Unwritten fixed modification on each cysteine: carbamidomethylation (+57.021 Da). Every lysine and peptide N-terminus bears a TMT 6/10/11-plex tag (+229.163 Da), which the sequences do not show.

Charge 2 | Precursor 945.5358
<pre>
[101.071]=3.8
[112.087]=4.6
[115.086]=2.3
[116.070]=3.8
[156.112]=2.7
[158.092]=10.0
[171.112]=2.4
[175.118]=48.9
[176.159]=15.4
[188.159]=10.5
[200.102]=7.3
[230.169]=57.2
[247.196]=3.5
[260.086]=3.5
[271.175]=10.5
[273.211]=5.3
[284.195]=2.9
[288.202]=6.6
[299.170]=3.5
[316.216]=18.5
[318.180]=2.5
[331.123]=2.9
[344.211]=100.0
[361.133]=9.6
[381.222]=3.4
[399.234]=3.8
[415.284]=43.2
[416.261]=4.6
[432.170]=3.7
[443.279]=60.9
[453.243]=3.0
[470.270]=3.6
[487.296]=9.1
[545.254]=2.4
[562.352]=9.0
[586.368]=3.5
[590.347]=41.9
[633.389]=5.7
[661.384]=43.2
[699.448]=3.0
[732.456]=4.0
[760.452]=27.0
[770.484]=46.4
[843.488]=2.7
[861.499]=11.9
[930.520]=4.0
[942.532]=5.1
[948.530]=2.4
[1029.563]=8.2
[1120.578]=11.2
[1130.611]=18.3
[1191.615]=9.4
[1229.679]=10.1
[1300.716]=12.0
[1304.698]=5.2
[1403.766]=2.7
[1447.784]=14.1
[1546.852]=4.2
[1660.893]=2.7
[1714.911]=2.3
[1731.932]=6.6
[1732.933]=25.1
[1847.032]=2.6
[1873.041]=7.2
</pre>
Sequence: NVFAVTSGDALVAQLR, probability 0.99
Molecular formula: C81[13C]4H141N22[15N]O25 | Calculated mass: 1889.0574 Da | Explained intensity: 88% | Measured neutral mass: 1889.057 Da
Peak identities:
mz,ion
101.071,imm(Q)
112.087,imm(R-17)
158.092,y1-17
171.112,int(AV)
175.118,y1
200.102,int(AQ)
230.169,cleaved tag
260.086,int(SGD)
271.175,y2-17
284.195,int(ALV)
288.202,y2
299.170,int(VAQ)
316.216,a1
318.180,int(VFA)
331.123,int(SGDA)
344.211,b1
361.133,int(TSGD)
399.234,y3-17
415.284,a2
416.261,y3
443.279,b2
470.270,y4-17
487.296,y4
562.352,a3
586.368,y5
590.347,b3
633.389,a4
661.384,b4
699.448,y6
732.456,a5
760.452,b5
770.484,y7
843.488,b6-18
861.499,b6
930.520,b7-18
942.532,y9
948.530,b7
1029.563,y10
1120.578,b9
1130.611,y11
1191.615,b10
1229.679,y12
1300.716,y13
1304.698,b11
1403.766,b12
1447.784,y14
1546.852,y15

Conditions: Sampled organism(s): Nematostella vectensis. The sample: material: decellularized mesoglea (extracellular matrix). Digestion protease: trypsin. Mass spectrometer used: Q Exactive.